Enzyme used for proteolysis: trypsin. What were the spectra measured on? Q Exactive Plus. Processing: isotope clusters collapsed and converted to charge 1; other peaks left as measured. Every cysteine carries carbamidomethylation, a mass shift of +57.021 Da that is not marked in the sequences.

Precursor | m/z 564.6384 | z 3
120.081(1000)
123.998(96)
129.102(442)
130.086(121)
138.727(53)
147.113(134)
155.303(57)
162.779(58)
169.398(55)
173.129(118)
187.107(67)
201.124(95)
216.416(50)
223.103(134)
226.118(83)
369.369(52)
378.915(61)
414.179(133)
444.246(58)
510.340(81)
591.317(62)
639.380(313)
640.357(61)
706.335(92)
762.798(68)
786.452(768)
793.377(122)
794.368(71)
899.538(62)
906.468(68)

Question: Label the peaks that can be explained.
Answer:
| m/z | ion |
|---|---|
| 147.113 | y1 |
| 510.340 | y4 |
| 639.380 | y5 |
| 786.452 | y6 |
| 899.538 | y7 |
| 444.246 | b4 |
| 591.317 | b5 |
| 706.335 | b6 |
| 793.377 | b7 |
| 906.468 | b8 |
| 129.102 | y1-H2O |
| 130.086 | y1-NH3 |
| 226.118 | b2-H2O |
| 173.129 | internal VT-CO |
| 201.124 | internal VT |
| 414.179 | internal FEH |
| 120.081 | F immonium |

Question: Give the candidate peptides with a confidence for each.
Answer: KDVTFDSLFEHLLK (confident, 99%)